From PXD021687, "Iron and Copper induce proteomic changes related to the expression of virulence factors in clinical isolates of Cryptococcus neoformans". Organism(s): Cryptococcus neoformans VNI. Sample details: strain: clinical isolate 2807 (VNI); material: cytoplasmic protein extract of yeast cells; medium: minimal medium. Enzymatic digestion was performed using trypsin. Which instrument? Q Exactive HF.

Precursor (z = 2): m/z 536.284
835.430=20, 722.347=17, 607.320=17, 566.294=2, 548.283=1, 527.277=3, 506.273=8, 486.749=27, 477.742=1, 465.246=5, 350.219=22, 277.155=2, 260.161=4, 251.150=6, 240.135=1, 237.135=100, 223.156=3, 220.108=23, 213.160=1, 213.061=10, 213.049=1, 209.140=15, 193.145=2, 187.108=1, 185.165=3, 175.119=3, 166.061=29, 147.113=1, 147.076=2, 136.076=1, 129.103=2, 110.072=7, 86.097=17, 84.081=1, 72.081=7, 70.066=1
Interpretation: VHIDTPFSR
Assignment confidence: confident, 99%
Explained intensity: 77%
Bonds covered: 6 of 8
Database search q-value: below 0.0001
Protein match: Fatty acid synthase subunit beta, fungi type (CNAG_02099, J9VVH4)
Measured neutral mass: 1070.553 Da
Assigned peaks: 70.066 [immonium P], 72.081 [immonium V], 86.097 [immonium L/I], 110.072 [immonium H], 175.119 [y1], 209.140 [a2], 223.156 [int. HI-CO], 237.135 [b2], 251.150 [int. HI], 350.219 [b3], 465.246 [b4], 477.742 [y8-H2O 2+], 486.749 [y8 2+], 506.273 [y4], 527.277 [p-H2O 2+], 548.283 [b5-H2O], 566.294 [b5], 607.320 [y5], 722.347 [y6], 835.430 [y7]